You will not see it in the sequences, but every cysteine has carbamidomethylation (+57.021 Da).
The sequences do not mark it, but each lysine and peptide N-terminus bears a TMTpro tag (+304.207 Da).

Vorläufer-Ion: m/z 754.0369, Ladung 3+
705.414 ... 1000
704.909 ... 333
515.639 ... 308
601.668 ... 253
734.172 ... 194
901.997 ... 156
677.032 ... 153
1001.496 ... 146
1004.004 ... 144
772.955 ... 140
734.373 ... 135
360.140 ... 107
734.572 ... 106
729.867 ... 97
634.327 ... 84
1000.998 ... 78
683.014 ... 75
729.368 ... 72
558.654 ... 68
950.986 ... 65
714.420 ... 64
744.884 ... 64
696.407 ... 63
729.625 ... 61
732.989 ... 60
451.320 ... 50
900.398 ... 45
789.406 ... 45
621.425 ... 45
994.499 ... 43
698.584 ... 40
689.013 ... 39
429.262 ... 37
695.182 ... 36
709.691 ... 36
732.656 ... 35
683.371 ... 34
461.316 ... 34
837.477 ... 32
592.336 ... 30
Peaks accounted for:
| m/z | ion |
|---|---|
| 360.140 | y3 |
| 900.398 | y13++ |
| 461.316 | b1 |
| 429.262 | b5++ |
| 950.986 | b11++ |
| 772.955 | b9-H3PO4++ |
| 837.477 | b10-H3PO4++ |
| 901.997 | b11-H3PO4++ |
Putative peptide: RPGLEKAS[Phospho]DEEPED (probable)
Molecular formula: C80[13C]14H153N20[15N]4O37P; Precursor error: -1.3 ppm; Intensity explained: 13%; Bond coverage: 3 of 13; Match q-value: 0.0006; Source protein: DIS3-like exonuclease 2 (Dis3l2, Q8CI75); Order not fixed by the main ion series: P2-E5, K6-E11, P12-D14

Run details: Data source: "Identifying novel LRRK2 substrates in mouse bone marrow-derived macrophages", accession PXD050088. The material is from Mus musculus. Recorded for this sample: material: bone marrow-derived macrophages. Enzyme used for proteolysis: trypsin. Fragmentation: CID; instrument: Orbitrap Eclipse.